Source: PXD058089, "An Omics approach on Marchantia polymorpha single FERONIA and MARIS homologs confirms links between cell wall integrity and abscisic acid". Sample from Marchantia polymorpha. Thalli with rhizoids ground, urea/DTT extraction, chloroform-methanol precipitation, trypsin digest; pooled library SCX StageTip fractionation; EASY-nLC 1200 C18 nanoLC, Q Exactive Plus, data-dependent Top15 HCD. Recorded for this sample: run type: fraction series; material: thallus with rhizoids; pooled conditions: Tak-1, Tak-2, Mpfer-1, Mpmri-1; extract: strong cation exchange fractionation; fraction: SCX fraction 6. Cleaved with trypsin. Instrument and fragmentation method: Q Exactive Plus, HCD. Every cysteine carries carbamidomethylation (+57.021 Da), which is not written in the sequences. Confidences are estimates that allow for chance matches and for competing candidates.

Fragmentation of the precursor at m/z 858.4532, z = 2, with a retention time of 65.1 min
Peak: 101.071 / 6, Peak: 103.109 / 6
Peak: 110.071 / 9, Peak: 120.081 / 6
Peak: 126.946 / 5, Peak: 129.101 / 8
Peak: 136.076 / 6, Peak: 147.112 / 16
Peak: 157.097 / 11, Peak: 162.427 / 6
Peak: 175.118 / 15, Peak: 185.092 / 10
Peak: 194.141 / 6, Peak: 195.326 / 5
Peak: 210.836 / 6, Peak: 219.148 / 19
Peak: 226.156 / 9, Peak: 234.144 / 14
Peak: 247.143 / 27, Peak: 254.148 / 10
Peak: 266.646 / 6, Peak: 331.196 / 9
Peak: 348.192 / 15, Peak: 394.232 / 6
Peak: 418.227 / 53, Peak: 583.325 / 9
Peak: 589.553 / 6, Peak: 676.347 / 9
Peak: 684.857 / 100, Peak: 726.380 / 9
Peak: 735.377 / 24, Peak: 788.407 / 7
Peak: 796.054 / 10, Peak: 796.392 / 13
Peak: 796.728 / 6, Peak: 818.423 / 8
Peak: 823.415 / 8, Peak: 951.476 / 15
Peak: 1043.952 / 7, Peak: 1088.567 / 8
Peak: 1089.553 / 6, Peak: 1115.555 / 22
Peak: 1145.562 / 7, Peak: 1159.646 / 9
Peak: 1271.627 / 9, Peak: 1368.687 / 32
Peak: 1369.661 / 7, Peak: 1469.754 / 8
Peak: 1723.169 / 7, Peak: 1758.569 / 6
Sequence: VFTPGVAQQELQPSSK 0.90
Theoretical neutral mass: 1714.8890 Da
Error: +1.7 ppm
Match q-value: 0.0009
Protein: Lipoxygenase domain-containing protein (AXG93_312s1140, A0A176W6R5)
Residues: 483-498
Neutral mass: 1714.892 Da
Assigned peaks: 101.071 = imm Q; 120.081 = imm F; 129.101 = y1-H2O; 147.112 = y1; 157.097 = int GV; 185.092 = int PS; 219.148 = a2; 234.144 = y2; 247.143 = b2; 254.148 = int PGV; 348.192 = b3; 418.227 = y4; 583.325 = b6-H2O; 676.347 = y13-NH3 2+; 684.857 = y13 2+; 726.380 = y14-H2O 2+; 735.377 = y14 2+; 788.407 = y7; 1115.555 = y10; 1271.627 = y12; 1368.687 = y13; 1469.754 = y14